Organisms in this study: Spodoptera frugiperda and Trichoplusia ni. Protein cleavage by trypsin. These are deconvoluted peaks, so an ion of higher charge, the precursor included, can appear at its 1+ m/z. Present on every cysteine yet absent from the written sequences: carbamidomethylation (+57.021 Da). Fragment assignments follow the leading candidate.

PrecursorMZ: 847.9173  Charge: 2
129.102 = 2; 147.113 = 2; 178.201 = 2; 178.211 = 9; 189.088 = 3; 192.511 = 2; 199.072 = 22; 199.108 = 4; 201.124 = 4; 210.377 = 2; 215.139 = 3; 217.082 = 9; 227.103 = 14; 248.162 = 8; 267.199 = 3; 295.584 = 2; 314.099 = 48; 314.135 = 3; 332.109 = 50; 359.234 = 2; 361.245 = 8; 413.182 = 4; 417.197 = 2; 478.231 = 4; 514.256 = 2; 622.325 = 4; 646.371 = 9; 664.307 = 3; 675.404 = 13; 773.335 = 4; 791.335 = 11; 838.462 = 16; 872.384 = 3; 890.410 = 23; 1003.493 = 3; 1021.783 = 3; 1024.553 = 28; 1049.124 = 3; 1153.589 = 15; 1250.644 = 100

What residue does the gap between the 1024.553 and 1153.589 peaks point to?
It works out to 129.036, which fits glutamate (E) (residue mass 129.043).

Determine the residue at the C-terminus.
Lysine (K).

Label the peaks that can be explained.
ion	m/z
y10	1250.644
b3	332.109
b3-H2O	314.099
y8	1024.553
b2-H2O	199.072
y7	838.462
y9	1153.589
internal PE	227.103
y6	675.404
internal PEWYSQ	791.335
b2	217.082
y2	248.162
y3	361.245
internal YSQV	478.231
internal PE-CO	199.108
internal PEW	413.182
a2	189.088
internal IT	215.139
y1-H2O	129.102
y1	147.113

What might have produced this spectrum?
* DTDLPEWYSQVITK [confident, 99%]

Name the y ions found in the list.
y1, y2, y3, y6, y7, y8, y9 and y10.

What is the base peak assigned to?
For m/z 1250.644, the assignment is y10: the last 10 residues (PEWYSQVITK), charge 1+.

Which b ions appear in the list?
b2 and b3.